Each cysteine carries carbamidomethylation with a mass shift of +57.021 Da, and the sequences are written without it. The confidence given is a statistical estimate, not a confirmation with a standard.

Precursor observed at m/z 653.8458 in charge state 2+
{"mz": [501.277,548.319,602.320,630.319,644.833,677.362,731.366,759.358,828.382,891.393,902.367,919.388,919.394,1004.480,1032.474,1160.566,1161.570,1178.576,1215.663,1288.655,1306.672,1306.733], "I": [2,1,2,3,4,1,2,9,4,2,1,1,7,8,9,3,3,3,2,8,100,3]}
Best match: RASSVEECIKK
ID confidence: confident
PTMs: only the fixed ones
Elemental formula: C53H95N17O19S
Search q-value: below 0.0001
Measured neutral mass: 1305.677 Da
Annotation: 1306.67 is parent+; 759.36 is b7+; 1032.47 is b9+; 1004.48 is a9+; 919.39 is b8+; 644.83 is parent-H2O++; 630.32 is b6+; 1161.57 is b10+ M+1; 1160.57 is b10+; 891.39 is a8+; 501.28 is b5+; 731.37 is a7+; 602.32 is a6+; 677.36 is y5+; 548.32 is y4+; 902.37 is b8-NH3+

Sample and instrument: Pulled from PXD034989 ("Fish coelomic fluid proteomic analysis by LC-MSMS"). Digest: trypsin. The data come from timsTOF Pro.